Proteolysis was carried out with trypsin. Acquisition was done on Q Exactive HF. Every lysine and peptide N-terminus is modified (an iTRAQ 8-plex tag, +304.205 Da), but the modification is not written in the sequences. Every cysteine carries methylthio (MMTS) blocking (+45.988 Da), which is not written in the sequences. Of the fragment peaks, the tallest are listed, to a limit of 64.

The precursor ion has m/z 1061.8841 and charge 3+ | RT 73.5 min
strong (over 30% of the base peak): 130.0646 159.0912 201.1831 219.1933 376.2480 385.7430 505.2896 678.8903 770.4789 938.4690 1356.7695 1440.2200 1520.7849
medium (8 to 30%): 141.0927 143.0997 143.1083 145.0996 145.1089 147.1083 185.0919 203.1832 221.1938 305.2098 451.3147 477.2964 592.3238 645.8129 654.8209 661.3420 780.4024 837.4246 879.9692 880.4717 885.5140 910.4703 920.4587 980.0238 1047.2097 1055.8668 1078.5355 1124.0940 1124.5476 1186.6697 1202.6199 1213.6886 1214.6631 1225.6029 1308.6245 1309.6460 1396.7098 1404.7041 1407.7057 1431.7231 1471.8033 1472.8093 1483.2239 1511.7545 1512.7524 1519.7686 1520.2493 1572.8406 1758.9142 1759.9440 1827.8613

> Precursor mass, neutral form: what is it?
It is 3182.630 Da, since (m/z − 1.00728) × 3 gives that value.

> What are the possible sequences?
#1 AESSTGTWTTVWTDGLTSLDRYK - high

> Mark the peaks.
[(451.3147, "y(1)"), (770.4789, "y(3)"), (385.7430, "y(3)^2+"), (885.5140, "y(4)"), (1186.6697, "y(7)"), (1356.7695, "y(9)"), (678.8903, "y(9)^2+"), (1471.8033, "y(10)"), (1572.8406, "y(11)"), (1758.9142, "y(12)"), (879.9692, "y(12)^2+"), (980.0238, "y(14)^2+"), (1202.6199, "y(18)^2+"), (1404.7041, "y(22)^2+"), (376.2480, "b(1)"), (505.2896, "b(2)"), (592.3238, "b(3)"), (780.4024, "b(5)"), (837.4246, "b(6)"), (938.4690, "b(7)"), (1124.5476, "b(8)"), (1225.6029, "b(9)"), (1827.8613, "b(14)"), (661.3420, "b(4)-18"), (920.4587, "b(7)-18"), (1308.6245, "b(10)-18"), (1407.7057, "b(11)-18"), (477.2964, "a(2)"), (910.4703, "a(7)"), (1055.8668, "precursor-18^3+"), (159.0912, "imm. W"), (305.2098, "tag ion"), (880.4717, "y(12)^2+ isotope"), (1472.8093, "y(10) isotope")]

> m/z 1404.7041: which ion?
The annotation at m/z 1404.7041 is y(22)^2+, which stands for the last 22 residues (ESSTGTWTTVWTDGLTSLDRYK), charge 2+.

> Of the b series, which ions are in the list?
b1, b2, b3, b5, b6, b7, b8, b9 and b14.

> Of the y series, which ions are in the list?
y1, y3, y4, y7, y9, y10, y11, y12, y14, y18 and y22.